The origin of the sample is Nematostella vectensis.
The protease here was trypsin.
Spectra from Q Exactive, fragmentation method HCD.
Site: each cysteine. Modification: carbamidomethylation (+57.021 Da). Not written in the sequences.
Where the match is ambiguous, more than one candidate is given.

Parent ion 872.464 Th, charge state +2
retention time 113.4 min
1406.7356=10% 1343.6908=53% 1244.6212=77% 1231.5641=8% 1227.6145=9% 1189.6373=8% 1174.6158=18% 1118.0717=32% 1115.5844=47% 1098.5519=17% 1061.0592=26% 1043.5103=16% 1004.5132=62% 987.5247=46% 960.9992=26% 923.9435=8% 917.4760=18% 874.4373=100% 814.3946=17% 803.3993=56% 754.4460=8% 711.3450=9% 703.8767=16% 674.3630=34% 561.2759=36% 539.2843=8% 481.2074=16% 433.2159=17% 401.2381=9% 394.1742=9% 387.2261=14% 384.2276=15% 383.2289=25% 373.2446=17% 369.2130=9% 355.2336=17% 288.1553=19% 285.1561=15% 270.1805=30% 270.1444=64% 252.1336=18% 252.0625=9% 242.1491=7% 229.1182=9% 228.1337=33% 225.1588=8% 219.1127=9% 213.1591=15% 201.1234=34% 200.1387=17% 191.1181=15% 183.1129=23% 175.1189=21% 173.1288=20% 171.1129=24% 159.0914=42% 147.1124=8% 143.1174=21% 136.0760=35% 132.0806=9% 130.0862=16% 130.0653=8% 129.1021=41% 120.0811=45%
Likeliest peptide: LSSIVEQLAELQNSGR
Probability correct: 0.99
Calculated mass: 1742.9163 Da; Matched intensity: 50%; Bonds covered: 12 of 15; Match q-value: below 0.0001; Source protein: Uncharacterized protein (NEMVEDRAFT_v1g112267, A7SBH3); Taxon: Nematostella vectensis; Measured neutral mass: 1742.913 Da
Fragment ions: 874.4373 y8; 1244.6212 y11; 270.1444 b3-H2O; 803.3993 y7; 1343.6908 y12; 1115.5844 y10; 987.5247 y9; 561.2759 y5; 674.3630 y6; 201.1234 b2; 383.2289 b4-H2O; 183.1129 b2-H2O; 175.1189 y1; 173.1288 a2; 288.1553 b3; 433.2159 y4; 1098.5519 y10-NH3; 373.2446 a4; 213.1591 internal IV; 387.2261 internal SSIV; 229.1182 internal VE; 401.2381 b4; 242.1491 internal QL